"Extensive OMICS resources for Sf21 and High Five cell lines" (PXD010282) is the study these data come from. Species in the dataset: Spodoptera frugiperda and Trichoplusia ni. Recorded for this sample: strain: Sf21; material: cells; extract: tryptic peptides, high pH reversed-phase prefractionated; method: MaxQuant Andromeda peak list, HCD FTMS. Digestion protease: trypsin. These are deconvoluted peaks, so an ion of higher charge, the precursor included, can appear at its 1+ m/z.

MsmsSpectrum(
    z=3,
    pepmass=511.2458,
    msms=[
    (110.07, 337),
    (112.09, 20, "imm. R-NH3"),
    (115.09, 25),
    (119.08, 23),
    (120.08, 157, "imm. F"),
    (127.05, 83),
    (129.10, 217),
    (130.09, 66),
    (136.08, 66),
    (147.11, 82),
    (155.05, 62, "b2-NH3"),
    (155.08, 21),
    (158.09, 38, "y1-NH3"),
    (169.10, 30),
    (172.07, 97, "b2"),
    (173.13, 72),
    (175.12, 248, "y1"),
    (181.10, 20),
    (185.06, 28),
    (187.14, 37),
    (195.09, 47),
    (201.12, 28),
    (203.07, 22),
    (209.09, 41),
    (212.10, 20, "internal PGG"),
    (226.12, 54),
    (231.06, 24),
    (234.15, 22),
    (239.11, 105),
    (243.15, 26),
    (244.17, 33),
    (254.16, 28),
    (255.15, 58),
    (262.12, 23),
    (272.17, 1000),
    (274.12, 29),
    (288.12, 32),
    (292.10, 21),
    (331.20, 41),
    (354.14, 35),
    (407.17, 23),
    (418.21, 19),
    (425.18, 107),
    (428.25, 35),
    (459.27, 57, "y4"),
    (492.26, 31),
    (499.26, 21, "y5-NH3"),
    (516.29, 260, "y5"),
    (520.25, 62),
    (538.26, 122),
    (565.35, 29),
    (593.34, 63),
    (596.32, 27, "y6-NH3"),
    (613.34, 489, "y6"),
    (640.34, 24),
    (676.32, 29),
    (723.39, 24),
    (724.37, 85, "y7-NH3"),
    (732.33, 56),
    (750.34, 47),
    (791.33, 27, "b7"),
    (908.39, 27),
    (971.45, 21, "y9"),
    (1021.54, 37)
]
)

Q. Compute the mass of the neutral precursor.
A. 1530.716 Da, found by subtracting 1.00728 from the m/z and multiplying the difference by 3.

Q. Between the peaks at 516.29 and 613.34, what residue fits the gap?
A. Subtraction gives 97.05, which matches the residue mass of proline (P) (97.05).

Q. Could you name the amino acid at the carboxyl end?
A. Residue: arginine (R).

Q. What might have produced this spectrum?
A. GNFNKN[+0.9840]DQPGGNLR
Confidence in the match: strong
Alternatives: GNFN[+0.9840]KNDQPGGNLR, very weak

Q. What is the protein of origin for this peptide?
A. RNA helicase (LOC118272440, A0A9R0D8X8, Spodoptera frugiperda), residues 75 to 88.

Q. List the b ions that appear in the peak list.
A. b2 and b7.